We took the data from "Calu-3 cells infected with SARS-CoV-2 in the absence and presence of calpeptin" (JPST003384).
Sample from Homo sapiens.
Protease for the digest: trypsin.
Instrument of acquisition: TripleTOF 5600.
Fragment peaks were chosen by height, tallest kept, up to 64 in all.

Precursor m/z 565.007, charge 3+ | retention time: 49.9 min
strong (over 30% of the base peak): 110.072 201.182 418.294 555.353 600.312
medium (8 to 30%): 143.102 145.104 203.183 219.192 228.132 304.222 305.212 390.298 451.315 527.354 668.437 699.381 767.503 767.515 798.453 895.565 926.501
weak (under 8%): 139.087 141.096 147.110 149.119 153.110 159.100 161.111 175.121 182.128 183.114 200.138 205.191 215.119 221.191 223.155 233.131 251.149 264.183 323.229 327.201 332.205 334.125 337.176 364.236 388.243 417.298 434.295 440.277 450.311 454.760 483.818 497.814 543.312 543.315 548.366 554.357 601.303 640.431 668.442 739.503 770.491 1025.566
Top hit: [+304.2054]-LHIVQVVC[+45.9877]K[+304.2054]
Estimated probability: 99%
Formula: C62[13C]14H133N19[15N]2O17S2 | Theoretical neutral mass: 1692.0040 Da | Explained intensity: 61% | Cleavages seen: 8 of 8 | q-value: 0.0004 | Protein match: Chloride intracellular channel protein 1 (CLIC1, O00299) | Protein's organism: Homo sapiens | Observed mass: 1691.999 Da | Residues whose order the peaks leave open: none
Peak annotations: 110.072 imm H; 200.138 internal VQ-CO; 223.155 internal HI-CO; 228.132 internal VQ; 251.149 internal HI; 305.212 cleaved tag; 327.201 internal VQV; 390.298 a1; 418.294 b1; 434.295 y1-NH3; 451.315 y1; 497.814 b6^2+; 527.354 a2; 555.353 b2; 600.312 y2; 640.431 a3; 668.442 b3; 699.381 y3; 767.503 b4; 798.453 y4; 895.565 b5; 926.501 y5; 1025.566 y6